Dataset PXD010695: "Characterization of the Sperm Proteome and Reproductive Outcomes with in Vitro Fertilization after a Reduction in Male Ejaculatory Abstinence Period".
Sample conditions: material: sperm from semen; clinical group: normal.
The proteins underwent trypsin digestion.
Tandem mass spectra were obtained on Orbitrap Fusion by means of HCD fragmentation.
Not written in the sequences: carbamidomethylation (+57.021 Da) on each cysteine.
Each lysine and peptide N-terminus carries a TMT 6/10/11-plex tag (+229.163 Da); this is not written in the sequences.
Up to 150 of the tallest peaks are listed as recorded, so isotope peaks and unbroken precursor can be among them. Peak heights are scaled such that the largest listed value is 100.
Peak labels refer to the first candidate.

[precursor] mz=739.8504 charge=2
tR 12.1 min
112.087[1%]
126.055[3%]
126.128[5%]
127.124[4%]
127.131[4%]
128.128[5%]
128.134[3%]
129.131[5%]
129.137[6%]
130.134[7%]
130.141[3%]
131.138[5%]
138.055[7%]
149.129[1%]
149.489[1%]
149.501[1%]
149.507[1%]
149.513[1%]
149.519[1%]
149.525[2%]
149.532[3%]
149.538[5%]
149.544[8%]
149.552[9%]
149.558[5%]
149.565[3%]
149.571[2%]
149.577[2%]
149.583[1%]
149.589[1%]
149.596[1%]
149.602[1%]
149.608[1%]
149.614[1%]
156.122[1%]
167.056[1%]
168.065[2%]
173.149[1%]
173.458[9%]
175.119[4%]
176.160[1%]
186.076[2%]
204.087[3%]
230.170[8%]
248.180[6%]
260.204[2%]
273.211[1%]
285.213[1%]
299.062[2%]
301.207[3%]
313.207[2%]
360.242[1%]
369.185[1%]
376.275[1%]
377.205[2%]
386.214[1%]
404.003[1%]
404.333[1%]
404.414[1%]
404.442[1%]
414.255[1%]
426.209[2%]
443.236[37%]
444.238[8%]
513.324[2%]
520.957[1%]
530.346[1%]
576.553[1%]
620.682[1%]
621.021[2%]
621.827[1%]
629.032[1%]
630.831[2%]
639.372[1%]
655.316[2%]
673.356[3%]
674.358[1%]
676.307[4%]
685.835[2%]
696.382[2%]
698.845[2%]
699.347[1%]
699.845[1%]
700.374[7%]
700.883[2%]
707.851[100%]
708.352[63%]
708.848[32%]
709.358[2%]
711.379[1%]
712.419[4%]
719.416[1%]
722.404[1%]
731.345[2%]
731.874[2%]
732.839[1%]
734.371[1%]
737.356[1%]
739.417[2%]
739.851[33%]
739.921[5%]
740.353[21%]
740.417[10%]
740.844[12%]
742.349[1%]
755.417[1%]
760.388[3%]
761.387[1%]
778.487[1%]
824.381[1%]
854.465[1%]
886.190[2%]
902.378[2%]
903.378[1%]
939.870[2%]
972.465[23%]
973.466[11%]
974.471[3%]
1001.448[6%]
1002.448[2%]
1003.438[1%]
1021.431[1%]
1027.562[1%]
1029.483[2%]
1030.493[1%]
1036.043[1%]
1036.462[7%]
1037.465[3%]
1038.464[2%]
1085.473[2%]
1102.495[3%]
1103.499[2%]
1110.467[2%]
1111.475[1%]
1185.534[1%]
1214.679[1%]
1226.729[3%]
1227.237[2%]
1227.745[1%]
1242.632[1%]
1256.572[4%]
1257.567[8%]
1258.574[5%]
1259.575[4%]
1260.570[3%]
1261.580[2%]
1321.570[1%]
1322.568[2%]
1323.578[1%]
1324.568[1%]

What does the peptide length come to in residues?
Peptide length = 12 residues.

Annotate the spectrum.
175.119 [y1], 386.214 [y4], 443.236 [y5], 655.316 [y7], 742.349 [y8], 902.378 [y9], 1001.448 [y10], 1102.495 [y11], 377.205 [b1], 737.356 [b4], 824.381 [b5], 1036.462 [b7], 369.185 [y4-17], 426.209 [y5-17], 1085.473 [y11-17], 414.255 [b2-64], 513.324 [b3-64], 673.356 [b4-64], 760.388 [b5-64], 972.465 [b7-64], 1029.483 [b8-64], 709.358 [a4], 707.851 [prec-64^2+], 731.345 [prec-17^2+], 739.851 [prec^2+], 112.087 [R-17 immonium], 230.170 [intact tag], 126.128 [reporter ion], 127.124 [reporter ion], 127.131 [reporter ion], 128.128 [reporter ion], 128.134 [reporter ion], 129.131 [reporter ion], 129.137 [reporter ion], 130.134 [reporter ion], 130.141 [reporter ion], 131.138 [reporter ion], 444.238 [y5 isotope], 674.358 [b4-64 isotope], 708.352 [prec-64^2+ isotope], 708.848 [prec-64^2+ 2nd isotope], 740.353 [prec^2+ isotope], 761.387 [b5-64 isotope], 903.378 [y9 isotope], 973.466 [b7-64 isotope], 974.471 [b7-64 2nd isotope], 1002.448 [y10 isotope], 1030.493 [b8-64 isotope], 1037.465 [b7 isotope], 1038.464 [b7 2nd isotope], 1103.499 [y11 isotope]

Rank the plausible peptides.
M(+15.99)TVCSPDGPGGR
Posterior probability: 99%

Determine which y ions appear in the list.
y1, y4, y5, y7, y8, y9, y10 and y11.

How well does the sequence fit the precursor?
The mass error is +0.4 ppm, as the calculated m/z is 739.8501.

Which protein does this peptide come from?
Tumor-associated calcium signal transducer 2 (TACSTD2, P09758), residues 41 to 52.